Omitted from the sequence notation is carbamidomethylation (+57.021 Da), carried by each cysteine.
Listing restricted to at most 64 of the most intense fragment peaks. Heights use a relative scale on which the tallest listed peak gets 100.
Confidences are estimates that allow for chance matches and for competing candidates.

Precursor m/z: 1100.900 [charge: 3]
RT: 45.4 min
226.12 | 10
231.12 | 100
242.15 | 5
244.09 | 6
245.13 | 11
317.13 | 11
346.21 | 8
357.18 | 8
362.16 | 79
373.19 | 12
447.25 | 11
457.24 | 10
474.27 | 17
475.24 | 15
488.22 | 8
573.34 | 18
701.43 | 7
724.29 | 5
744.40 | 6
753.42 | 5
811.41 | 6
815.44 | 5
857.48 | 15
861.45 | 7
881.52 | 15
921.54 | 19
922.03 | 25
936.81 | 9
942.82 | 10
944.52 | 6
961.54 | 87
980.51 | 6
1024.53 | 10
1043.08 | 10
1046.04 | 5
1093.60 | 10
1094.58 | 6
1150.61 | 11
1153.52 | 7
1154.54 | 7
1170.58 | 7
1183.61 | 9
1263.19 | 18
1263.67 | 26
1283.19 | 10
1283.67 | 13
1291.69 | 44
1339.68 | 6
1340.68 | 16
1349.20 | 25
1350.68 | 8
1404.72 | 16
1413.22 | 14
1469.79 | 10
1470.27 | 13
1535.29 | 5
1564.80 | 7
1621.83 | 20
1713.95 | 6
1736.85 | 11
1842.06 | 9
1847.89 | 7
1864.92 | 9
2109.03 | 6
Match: MVMIQDGPQNTGADKPLRITGDPYKVQQAK picked at isotope +1
Match confidence: 90%
Modified residues: none | Matched intensity: 69% | Protein: Far upstream element-binding protein 1 (FUBP1, Q96AE4) | Measured neutral mass: 3299.678 Da (M+1 peak)
Matched peaks: 346.21 y3 | 474.27 y4 | 573.34 y5 | 701.43 y6 | 961.54 y8 | 1713.95 y15 | 857.48 y15++ | 1842.06 y16 | 921.54 y16++ | 1043.08 y19++ | 1093.60 y20++ | 1150.61 y21++ | 1263.19 y23++ | 1291.69 y24++ | 1349.20 y25++ | 1413.22 y26++ | 1535.29 y28++ | 231.12 b2 | 362.16 b3 | 475.24 b4 | 457.24 y4-NH3 | 944.52 y8-NH3 | 1340.68 y25-NH3++ | 1024.53 b19-H2O++ | 1404.72 b26-H2O++ | 447.25 a4 | 226.12 int(PQ) | 242.15 int(IQ) | 244.09 int(QD) | 245.13 int(MI) | 357.18 int(IQD) | 373.19 int(MIQ) | 488.22 int(MIQD) | 744.40 int(PYKVQQ)

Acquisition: Species sampled: Homo sapiens. Experimental condition: clinical group: rheumatoid arthritis; material: CD14+ monocytes; method: LC-MS/MS Q Exactive. The digesting enzyme was trypsin. Fragment ions were generated by HCD.